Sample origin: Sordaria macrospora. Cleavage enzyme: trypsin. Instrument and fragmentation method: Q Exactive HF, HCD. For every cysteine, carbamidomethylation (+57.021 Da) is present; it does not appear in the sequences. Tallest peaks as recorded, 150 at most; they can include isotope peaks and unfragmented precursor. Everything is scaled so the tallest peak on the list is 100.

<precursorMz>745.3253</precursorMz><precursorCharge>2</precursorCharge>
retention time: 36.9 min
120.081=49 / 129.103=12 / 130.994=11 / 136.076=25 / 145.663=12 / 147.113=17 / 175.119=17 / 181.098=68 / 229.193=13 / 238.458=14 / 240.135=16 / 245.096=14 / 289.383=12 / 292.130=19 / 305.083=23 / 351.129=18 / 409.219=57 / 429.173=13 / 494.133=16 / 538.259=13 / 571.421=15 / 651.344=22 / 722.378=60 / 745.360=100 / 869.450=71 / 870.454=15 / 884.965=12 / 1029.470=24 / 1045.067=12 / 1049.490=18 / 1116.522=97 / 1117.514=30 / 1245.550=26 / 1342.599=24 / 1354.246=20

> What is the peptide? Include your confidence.
  M[Oxidation]PESCFALEYAR (99%)

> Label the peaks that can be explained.
175.119 (y1+ +R) | 409.219 (y3+ +YA) | 538.259 (y4+ +E) | 651.344 (y5+ +L) | 722.378 (y6+ +A) | 869.450 (y7+ +F) | 1029.470 (y8+ +C) | 1116.522 (y9+ +S) | 1245.550 (y10+ +E) | 1342.599 (y11+ +P) | 245.096 (b2+ +M[Oxidation]P) | 181.098 (b2-CH4SO+) | 120.081 (imm. F) | 136.076 (imm. Y) | 870.454 (y7+ 13C)

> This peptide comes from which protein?
C-8 sterol isomerase (SMACR_04431, A0A8S9A3E8), residues 194 to 205.

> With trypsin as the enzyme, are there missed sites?
Count: 0.